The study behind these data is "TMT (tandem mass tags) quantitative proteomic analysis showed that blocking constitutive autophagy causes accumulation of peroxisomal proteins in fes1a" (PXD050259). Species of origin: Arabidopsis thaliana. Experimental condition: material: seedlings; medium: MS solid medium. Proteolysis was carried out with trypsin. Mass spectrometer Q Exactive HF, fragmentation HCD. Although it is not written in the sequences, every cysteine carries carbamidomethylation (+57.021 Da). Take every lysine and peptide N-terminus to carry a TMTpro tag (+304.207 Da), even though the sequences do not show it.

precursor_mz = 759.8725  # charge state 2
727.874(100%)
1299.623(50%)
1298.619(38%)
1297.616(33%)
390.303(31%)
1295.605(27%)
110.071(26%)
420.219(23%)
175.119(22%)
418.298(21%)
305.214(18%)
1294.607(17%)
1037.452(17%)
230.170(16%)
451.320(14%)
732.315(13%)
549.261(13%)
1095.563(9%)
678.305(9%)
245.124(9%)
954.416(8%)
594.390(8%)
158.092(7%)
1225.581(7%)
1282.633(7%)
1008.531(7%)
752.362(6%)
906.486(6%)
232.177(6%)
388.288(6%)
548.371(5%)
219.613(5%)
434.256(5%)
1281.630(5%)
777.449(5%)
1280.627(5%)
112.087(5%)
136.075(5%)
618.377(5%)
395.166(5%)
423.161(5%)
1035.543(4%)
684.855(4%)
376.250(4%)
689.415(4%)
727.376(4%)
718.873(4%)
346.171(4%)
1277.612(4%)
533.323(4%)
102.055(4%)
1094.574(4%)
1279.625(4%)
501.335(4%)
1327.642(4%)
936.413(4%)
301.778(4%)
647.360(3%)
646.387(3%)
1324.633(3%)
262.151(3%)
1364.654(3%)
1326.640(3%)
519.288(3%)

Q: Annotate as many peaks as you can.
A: 727.87 (precursor-CH4SO 2+), 390.30 (a1), 420.22 (y4), 175.12 (y1), 418.30 (b1), 305.21 (whole tag), 1037.45 (y9-CH4SO), 549.26 (y5), 678.31 (y6), 245.12 (y2-NH3), 954.42 (y8), 158.09 (y1-NH3), 1282.63 (b9-CH4SO 2nd isotope), 906.49 (b5-CH4SO), 1281.63 (b9-CH4SO isotope), 777.45 (b4-CH4SO), 1280.63 (b9-CH4SO), 112.09 (Imm-R-NH3), 346.17 (y3-NH3), 102.06 (Imm-E), 501.34 (b2-CH4SO), 936.41 (y8-H2O), 262.15 (y2)

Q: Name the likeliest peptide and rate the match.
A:
1. IM[Oxidation]FEEEGTSR | 0.99

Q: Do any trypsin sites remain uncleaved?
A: Zero missed sites.

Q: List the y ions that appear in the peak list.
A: y1, y2, y4, y5, y6 and y8.

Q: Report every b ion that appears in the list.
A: b1.